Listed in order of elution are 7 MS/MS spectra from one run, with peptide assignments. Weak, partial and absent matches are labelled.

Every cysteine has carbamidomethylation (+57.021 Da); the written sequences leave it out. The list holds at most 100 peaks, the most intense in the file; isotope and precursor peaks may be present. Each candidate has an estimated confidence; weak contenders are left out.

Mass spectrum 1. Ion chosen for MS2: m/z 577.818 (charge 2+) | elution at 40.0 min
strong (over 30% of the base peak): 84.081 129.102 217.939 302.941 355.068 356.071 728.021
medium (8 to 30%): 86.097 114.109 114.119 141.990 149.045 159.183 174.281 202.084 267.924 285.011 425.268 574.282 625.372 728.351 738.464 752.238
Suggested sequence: NSSQLTVHLR - 90%
Chemical formula: C48H83N17O16
Protein: Zinc finger protein 64 (ZFP64, Q9NTW7)
Organism: Homo sapiens
Peaks accounted for:
ion	m/z
immonium L/I	86.10
b2+	202.08
y3+	425.27
y5+	625.37
y6+	738.46

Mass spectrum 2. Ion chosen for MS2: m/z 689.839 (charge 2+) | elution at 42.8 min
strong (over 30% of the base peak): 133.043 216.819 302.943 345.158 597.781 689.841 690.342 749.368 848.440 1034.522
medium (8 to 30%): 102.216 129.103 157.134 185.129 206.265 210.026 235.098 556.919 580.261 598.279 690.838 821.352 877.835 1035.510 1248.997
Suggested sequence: ALCWVCAQSRK - 90%
Chemical formula: C58H95N19O16S2
Protein: E3 ubiquitin-protein ligase TRIM21 (TRIM21, P19474)
Organism: Homo sapiens
Peaks accounted for:
ion	m/z
y1-H2O+	129.10
immonium C(cam)	133.04
a2+	157.13
b2+	185.13
b3+	345.16
y9++	597.78
y9++ 13C	598.28
parent++	689.84
parent++ 13C	690.34
parent++ 13C2	690.84
y6+	749.37
y7+	848.44
y8+	1034.52

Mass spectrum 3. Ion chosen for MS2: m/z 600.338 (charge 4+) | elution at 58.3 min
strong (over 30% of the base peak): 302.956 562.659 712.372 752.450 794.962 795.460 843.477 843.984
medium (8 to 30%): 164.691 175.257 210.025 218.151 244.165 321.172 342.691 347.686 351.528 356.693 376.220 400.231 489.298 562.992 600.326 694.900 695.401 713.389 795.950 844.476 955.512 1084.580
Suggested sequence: LAHSFRPAYRKVFLHEATVR - 60%
Peaks accounted for:
ion	m/z
b6-H2O++	347.69
b6++	356.69
y6+	712.37
y13++	795.46
b14++	843.98
y8-NH3+	955.51

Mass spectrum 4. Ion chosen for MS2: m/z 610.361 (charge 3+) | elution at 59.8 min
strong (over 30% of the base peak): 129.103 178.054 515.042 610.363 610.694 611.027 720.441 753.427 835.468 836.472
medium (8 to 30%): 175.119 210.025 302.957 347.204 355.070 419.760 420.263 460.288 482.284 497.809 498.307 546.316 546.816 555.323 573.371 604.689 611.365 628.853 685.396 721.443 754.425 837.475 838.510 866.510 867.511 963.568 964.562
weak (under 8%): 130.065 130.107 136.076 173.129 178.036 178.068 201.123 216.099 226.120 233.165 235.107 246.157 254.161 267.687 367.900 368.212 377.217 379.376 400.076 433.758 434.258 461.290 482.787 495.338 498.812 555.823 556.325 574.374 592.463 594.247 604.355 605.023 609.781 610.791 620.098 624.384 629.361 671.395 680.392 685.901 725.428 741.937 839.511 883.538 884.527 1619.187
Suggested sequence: PRKIEEIKDFLLTAR - 99%
Chemical formula: C83H141N23O23
Protein: Large ribosomal subunit protein eL38 (RPL38, P63173)
Organism: Homo sapiens
Peaks accounted for:
ion	m/z
y1+	175.12
y2+	246.16
b2+	254.16
y3+	347.20
b6-H2O++	368.21
b6++	377.22
b7++	433.76
b7++ 13C	434.26
y4+	460.29
y4+ 13C	461.29
y8++	482.28
y8++ 13C	482.79
b4+	495.34
b8++	497.81
b8++ 13C	498.31
b8++ 13C2	498.81
b9-H2O++	546.32
b9-H2O++ 13C	546.82
b9++	555.32
b9++ 13C	555.82
b9++ 13C2	556.33
y5+	573.37
y5+ 13C	574.37
parent-H2O+++	604.36
parent-NH3+++	604.69
parent-NH3+++ 13C	605.02
parent+++	610.36
parent+++ 13C	610.69
parent+++ 13C2	611.03
parent+++ 13C3	611.37
b5+	624.38
b10++	628.85
b11++	685.40
b11++ 13C	685.90
y6+	720.44
y6+ 13C	721.44
a6+	725.43
b12++	741.94
b6+	753.43
b6+ 13C	754.43
y7+	835.47
y7+ 13C	836.47
y7+ 13C2	837.48
a7+	838.51
a7+ 13C	839.51
b7+	866.51
b7+ 13C	867.51
y8+	963.57

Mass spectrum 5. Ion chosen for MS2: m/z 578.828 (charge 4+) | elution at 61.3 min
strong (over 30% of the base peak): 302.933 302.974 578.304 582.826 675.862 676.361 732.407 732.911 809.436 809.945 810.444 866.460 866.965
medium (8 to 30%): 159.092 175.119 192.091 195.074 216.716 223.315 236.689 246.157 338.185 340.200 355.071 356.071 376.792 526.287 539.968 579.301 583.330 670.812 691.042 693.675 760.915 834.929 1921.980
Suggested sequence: LKNPKNPGLWLESVRLEYR - 99%
Chemical formula: C106H170N30O28
Protein: Pre-mRNA-processing factor 6 (PRPF6, O94906)
Organism: Homo sapiens
Peaks accounted for:
ion	m/z
immonium W	159.09
y1+	175.12
y2+	338.19
KNP internal	340.20
y8++	526.29
y13+++	539.97
y9++	582.83
y9++ 13C	583.33
y10++	675.86
y10++ 13C	676.36
y17+++	691.04
y11++	732.41
y11++ 13C	732.91
y12++	760.92
y13++	809.44
y13++ 13C	809.95
y13++ 13C2	810.44
y14++	866.46
y14++ 13C	866.97

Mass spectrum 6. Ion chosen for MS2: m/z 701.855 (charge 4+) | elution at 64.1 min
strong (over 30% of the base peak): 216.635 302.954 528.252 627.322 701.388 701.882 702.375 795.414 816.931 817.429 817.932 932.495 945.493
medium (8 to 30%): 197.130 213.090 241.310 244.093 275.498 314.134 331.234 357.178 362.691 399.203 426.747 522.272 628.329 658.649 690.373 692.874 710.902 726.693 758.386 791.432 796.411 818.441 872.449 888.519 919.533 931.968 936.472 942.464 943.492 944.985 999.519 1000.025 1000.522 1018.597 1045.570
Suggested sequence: NRQEVPAFTEPDTTAEVKTPFDLAK - 99%
Chemical formula: C124H194N32O42
Protein: Activating signal cointegrator 1 (TRIP4, Q15650)
Organism: Homo sapiens
Peaks accounted for:
ion	m/z
VP internal	197.13
PDT internal	314.13
y3+	331.23
QEV internal	357.18
b6++	362.69
b3+	399.20
b9++	522.27
b4+	528.25
b5+	627.32
b5+ 13C	628.33
y6+	690.37
y20+++	726.69
y7+	791.43
b7+	795.41
b7+ 13C	796.41
y15++	816.93
y15++ 13C	817.43
y15++ 13C2	817.93
y16-H2O++	872.45
y8+	919.53
y17++	931.97
y9+	1018.60

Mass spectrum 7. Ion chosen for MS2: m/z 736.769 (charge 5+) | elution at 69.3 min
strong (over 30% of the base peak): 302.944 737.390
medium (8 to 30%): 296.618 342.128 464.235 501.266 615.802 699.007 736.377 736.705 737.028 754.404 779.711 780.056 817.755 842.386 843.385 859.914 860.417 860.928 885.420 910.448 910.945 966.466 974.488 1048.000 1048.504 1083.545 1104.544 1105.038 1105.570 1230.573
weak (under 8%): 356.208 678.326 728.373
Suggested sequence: GKSEVPEDLAGFIELFQTPSHTKESMTNEKTTK - 90%
Chemical formula: C160H255N41O56S
Protein: Proliferation marker protein Ki-67 (MKI67, P46013)
Organism: Homo sapiens
Peaks accounted for:
ion	m/z
PED internal	342.13
b5+	501.27
b12++	615.80
y18+++	699.01
y20+++	779.71
b8+	842.39
b8+ 13C	843.39
y15++	859.91
y15++ 13C	860.42
y16++	910.45
y16++ 13C	910.95
y17++	974.49
y18++	1048.00
y18++ 13C	1048.50
b11+	1083.55
y19++	1104.54
y19++ 13C	1105.04
b12+	1230.57

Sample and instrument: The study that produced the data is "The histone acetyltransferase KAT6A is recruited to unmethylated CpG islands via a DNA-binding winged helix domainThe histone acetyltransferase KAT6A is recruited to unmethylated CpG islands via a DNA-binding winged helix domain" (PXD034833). This one is from Homo sapiens. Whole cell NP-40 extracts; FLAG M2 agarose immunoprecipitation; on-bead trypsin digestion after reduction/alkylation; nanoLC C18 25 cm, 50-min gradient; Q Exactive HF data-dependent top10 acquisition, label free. Recorded for this sample: strain: HEK293; material: cells; extract: FLAG immunoprecipitation. The peptides result from digestion with trypsin. The peptide ions were fragmented by HCD; the mass spectrometer was Q Exactive HF.